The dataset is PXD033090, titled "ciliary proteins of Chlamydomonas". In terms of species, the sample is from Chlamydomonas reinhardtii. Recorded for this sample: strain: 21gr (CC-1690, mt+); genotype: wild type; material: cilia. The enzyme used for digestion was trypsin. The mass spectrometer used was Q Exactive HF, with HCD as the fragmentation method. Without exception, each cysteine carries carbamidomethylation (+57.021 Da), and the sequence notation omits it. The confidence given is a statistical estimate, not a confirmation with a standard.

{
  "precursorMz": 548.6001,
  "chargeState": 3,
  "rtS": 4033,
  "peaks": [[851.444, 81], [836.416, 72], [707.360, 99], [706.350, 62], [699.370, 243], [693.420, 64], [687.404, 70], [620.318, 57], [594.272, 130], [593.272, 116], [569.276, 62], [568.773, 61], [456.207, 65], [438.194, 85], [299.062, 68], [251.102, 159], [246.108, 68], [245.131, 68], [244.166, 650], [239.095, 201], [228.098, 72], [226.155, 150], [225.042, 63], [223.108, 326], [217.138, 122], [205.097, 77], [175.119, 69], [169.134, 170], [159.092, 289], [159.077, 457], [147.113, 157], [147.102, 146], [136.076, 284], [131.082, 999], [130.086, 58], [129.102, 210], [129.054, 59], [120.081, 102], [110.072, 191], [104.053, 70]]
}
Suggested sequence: SASYVNWHPDGSVPK
Confidence in the match: confident, 99%
Mods: none
Theoretical neutral mass: 1642.7740 Da
Matched intensity: 70%
Bonds covered: 7 of 14
Neutral mass: 1642.778 Da
Order taken from the database: S1-A2, Y4-V5, N6-W7, P9-V13
Interpreted peaks:
m/z 110.072: imm(H)
m/z 129.102: y1-H2O
m/z 130.086: y1-NH3
m/z 131.082: a2
m/z 136.076: imm(Y)
m/z 147.113: y1
m/z 159.077: b2
m/z 159.092: imm(W)
m/z 223.108: SY-CO internal
m/z 226.155: y2-H2O
m/z 228.098: b3-H2O
m/z 244.166: y2
m/z 246.108: b3
m/z 251.102: SY internal
m/z 456.207: PDGSV internal
m/z 568.773: y10++
m/z 569.276: y10++ 13C
m/z 699.370: y7
m/z 836.416: y8